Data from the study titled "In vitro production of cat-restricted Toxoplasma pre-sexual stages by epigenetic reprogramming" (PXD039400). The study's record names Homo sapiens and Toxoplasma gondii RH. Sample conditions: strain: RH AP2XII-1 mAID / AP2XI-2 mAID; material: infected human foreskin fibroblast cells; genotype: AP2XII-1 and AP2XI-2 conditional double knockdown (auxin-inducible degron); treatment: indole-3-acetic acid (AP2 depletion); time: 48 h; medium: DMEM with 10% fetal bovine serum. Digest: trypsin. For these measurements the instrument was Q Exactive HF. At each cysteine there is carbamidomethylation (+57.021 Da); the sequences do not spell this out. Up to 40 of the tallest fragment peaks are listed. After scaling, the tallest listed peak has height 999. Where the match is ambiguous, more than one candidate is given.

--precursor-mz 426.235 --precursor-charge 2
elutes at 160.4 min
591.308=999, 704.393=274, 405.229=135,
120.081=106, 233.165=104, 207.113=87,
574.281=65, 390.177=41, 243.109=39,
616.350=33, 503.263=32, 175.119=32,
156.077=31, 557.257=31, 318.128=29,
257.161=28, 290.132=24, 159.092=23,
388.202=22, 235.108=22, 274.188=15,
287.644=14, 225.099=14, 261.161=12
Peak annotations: none made
Best candidate: not identified
Precursor neutral mass: 850.455 Da